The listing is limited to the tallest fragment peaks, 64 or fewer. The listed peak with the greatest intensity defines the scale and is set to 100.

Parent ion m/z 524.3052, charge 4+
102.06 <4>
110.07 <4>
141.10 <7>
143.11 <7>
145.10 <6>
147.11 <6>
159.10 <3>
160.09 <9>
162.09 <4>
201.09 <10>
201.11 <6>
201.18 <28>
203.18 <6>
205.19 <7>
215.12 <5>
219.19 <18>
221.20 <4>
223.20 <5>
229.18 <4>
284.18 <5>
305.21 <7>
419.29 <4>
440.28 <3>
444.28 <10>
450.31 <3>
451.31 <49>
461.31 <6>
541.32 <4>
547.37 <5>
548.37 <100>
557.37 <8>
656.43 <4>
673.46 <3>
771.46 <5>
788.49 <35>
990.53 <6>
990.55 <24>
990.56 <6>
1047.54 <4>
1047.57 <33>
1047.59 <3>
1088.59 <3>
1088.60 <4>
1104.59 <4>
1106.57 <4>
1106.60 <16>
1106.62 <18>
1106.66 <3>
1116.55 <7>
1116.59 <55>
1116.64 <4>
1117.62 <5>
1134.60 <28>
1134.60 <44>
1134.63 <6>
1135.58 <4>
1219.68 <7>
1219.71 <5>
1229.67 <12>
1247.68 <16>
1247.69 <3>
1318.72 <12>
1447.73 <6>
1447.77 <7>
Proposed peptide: [iTRAQ8plex]-RLVDSDGSLAEVPK[iTRAQ8plex]
Confidence: confident
Runners-up: none
Molecular formula: C77[13C]14H156N24[15N]2O29; Monoisotopic mass: 2093.1942 Da; Precursor error: -1.2 ppm; Intensity explained: 60%; Cleavages seen: 12 of 13; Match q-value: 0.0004; Organism: Mus musculus; Observed mass: 2093.192 Da; Stretches of unproven order: L2-V3
Ions assigned:
102.06 <4> immonium E
110.07 <4> none
141.10 <7> none
143.11 <7> none
145.10 <6> none
147.11 <6> none
159.10 <3> none
160.09 <9> none
162.09 <4> none
201.09 <10> AE internal
201.11 <6> none
201.18 <28> none
203.18 <6> none
205.19 <7> none
215.12 <5> none
219.19 <18> none
221.20 <4> none
223.20 <5> none
229.18 <4> none
284.18 <5> none
305.21 <7> tag ion
419.29 <4> none
440.28 <3> none
444.28 <10> none
450.31 <3> none
451.31 <49> y(1)
461.31 <6> b(1)
541.32 <4> none
547.37 <5> none
548.37 <100> y(2)
557.37 <8> b(2)-NH3
656.43 <4> b(3)-NH3
673.46 <3> b(3)
771.46 <5> b(4)-NH3
788.49 <35> b(4)
990.53 <6> none
990.55 <24> b(6)
990.56 <6> none
1047.54 <4> none
1047.57 <33> b(7)
1047.59 <3> none
1088.59 <3> none
1088.60 <4> none
1104.59 <4> none
1106.57 <4> none
1106.60 <16> a(8)
1106.62 <18> none
1106.66 <3> none
1116.55 <7> none
1116.59 <55> b(8)-H2O
1116.64 <4> none
1117.62 <5> none
1134.60 <28> none
1134.60 <44> b(8)
1134.63 <6> none
1135.58 <4> none
1219.68 <7> y(9)
1219.71 <5> none
1229.67 <12> b(9)-H2O
1247.68 <16> none
1247.69 <3> b(9)
1318.72 <12> b(10)
1447.73 <6> none
1447.77 <7> b(11)

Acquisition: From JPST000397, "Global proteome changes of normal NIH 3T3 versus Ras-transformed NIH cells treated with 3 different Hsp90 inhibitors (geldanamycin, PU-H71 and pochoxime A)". The analysed material came from Mus musculus. Conditions of this sample: material: cultured fibroblast cells; time: 24 h treatment; medium: DMEM with 10% fetal bovine serum; mixed in run: normal NIH-3T3 and Ras-transformed NIH-3T3 cells treated with vehicle (DMSO), geldanamycin, PU-H71 or pochoxime A. The proteins underwent trypsin digestion. Data were collected on TripleTOF 5600.